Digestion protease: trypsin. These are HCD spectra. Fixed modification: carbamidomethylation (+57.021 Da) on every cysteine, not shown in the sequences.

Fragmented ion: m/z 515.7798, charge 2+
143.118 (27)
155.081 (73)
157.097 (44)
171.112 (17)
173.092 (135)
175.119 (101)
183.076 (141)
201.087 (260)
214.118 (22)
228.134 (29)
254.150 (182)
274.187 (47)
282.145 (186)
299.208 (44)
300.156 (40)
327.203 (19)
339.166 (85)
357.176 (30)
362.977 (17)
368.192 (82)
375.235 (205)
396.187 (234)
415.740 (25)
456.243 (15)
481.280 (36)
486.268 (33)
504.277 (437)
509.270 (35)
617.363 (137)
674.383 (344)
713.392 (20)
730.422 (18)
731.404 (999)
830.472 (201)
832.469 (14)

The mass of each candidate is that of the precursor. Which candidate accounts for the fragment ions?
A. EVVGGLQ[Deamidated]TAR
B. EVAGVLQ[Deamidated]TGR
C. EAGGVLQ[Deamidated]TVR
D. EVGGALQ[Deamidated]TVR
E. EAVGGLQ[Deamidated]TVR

Result: E, EAVGGLQ[Deamidated]TVR. How many b and y ions does each candidate match? 1 for A, 6 for B, 8 for C, 5 for D and 12 for E.

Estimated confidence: 0.99
Fragment annotation:
  175.119 y1 +R
  274.187 y2 +V
  375.235 y3 +T
  504.277 y4 +Q[Deamidated]
  617.363 y5 +L
  674.383 y6 +G
  731.404 y7 +G
  830.472 y8 +V
  415.740 y8^2
  201.087 b2 +EA
  300.156 b3 +V
  357.176 b4 +G
  486.268 y4-18
  713.392 y7-18
  183.076 b2-18
  282.145 b3-18
  339.166 b4-18
  396.187 b5-18
  509.270 b6-18
  173.092 a2
  143.118 internal-AV-28
  157.097 internal-VG
  171.112 internal-AV
  214.118 internal-VGG
  228.134 internal-AVG
  327.203 internal-VGGL